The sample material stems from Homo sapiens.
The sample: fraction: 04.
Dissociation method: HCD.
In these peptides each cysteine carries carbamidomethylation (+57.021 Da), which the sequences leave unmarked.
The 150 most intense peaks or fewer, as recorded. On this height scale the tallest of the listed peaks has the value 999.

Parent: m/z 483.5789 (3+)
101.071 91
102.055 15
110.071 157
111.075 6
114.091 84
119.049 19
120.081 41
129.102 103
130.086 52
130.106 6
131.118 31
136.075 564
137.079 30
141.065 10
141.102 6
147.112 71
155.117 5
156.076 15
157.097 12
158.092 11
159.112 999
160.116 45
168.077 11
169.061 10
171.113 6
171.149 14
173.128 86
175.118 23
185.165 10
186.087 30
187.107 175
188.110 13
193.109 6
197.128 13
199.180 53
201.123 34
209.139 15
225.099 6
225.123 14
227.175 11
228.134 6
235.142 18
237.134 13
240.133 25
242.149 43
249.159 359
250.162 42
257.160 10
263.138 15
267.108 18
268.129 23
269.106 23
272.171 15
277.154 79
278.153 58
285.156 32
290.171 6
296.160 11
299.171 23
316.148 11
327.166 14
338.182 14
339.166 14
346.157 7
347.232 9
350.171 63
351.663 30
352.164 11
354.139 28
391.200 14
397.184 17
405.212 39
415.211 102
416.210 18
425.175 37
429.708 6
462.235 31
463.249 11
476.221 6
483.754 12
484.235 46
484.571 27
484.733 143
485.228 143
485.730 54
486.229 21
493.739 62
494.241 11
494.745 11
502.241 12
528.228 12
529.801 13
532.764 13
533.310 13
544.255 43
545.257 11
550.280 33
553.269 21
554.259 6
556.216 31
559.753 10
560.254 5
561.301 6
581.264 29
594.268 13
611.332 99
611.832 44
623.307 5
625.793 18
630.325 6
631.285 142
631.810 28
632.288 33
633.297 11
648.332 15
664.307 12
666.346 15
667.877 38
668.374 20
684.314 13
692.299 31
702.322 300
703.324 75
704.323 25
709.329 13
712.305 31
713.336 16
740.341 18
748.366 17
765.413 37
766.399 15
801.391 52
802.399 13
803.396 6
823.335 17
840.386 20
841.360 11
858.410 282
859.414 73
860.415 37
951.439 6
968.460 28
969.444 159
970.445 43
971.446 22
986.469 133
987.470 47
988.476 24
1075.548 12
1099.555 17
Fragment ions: y1 +K = 147.112; y2 +M = 278.153; y3 +H = 415.211; y4 +E = 544.255; y5 +S = 631.285; y5^2 = 316.148; y6 +A = 702.322; y6^2 = 351.663; y7 +V = 801.391; y8 +G = 858.410; y8^2 = 429.708; y9 +Q = 986.469; y9^2 = 493.739; y10 +I = 1099.555; y10^2 = 550.280; y11^2 +Y = 631.810; b2 +SV = 187.107; b3 +Y = 350.171; b4 +I = 463.249; b6 +QG = 648.332; y1-H2O = 129.102; y1-NH3 = 130.086; y6-H2O = 684.314; y9-H2O = 968.460; y9-NH3 = 969.444; y9-NH3^2 = 485.228; b6-H2O = 630.325; a2 = 159.112; int GV = 157.097; int QG-CO = 158.092; int VA = 171.113; int QG = 186.087; int GVA = 228.134; int VY-CO = 235.142; int IQ = 242.149; int YI-CO = 249.159; int VY = 263.138; int EH = 267.108; int HM = 269.106; int YI = 277.154; int QGV = 285.156; int IQG = 299.171; int SEH = 354.139; int YIQ = 405.212; int ASEH = 425.175; int YIQG = 462.235; imm. Q = 101.071; imm. E = 102.055; imm. H = 110.071; imm. Y = 136.075; imm. H M+1 = 111.075; y1-H2O M+1 = 130.106; imm. Y M+1 = 137.079; a2 M+1 = 160.116; b2 M+1 = 188.110; int YI-CO M+1 = 250.162; y6^2 M+1 = 352.164; y3 M+1 = 416.210; y9-NH3^2 M+1 = 485.730; y9-NH3^2 M+2 = 486.229; y9^2 M+1 = 494.241; y9^2 M+2 = 494.745; y4 M+1 = 545.257; y5 M+1 = 632.288; y5 M+2 = 633.297; y6 M+1 = 703.324; y6 M+2 = 704.323; y7 M+1 = 802.399; y7 M+2 = 803.396; y8 M+1 = 859.414; y8 M+2 = 860.415; y9-NH3 M+1 = 970.445; y9-NH3 M+2 = 971.446; y9 M+1 = 987.470; y9 M+2 = 988.476
Peptide: SVYIQGVASEHMK
ID confidence: secure, 99%
Modifications: none | Formula: C63H101N17O20S | Calculated monoisotopic mass: 1447.7129 Da | Backbone bonds with an ion: 11 of 12 | Protein: Galectin-4 (LGALS4, P56470) | Stretches of unproven order: S1-V2